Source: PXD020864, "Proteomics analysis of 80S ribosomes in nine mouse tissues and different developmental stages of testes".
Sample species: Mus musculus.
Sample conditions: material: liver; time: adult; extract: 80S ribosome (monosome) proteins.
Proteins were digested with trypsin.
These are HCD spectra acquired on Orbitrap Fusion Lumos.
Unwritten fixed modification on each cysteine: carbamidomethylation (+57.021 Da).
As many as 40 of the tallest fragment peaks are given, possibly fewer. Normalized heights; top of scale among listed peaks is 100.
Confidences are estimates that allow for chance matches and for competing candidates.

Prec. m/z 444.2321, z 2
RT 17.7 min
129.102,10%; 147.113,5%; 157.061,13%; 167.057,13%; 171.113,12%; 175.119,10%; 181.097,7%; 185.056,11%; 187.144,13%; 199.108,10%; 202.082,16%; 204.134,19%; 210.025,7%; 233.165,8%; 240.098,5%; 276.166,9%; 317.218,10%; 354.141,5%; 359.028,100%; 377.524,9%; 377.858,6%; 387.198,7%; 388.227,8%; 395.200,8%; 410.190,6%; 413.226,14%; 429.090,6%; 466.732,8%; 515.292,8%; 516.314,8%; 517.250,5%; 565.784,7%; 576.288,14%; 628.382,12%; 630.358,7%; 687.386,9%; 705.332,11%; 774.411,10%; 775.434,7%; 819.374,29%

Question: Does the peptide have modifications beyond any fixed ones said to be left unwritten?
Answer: Yes, namely acetylation on the N-terminus.

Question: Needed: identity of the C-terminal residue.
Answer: K = lysine.

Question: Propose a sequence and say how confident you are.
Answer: [Acetyl]-ASGNAQIGK (0.99)

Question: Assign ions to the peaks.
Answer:
- 129.102: y1-H2O
- 147.113: y1
- 204.134: y2
- 240.098: b3-H2O
- 317.218: y3
- 354.141: b4-H2O
- 516.314: y5
- 630.358: y6
- 774.411: y8

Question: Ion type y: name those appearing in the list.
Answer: y1, y2, y3, y5, y6 and y8.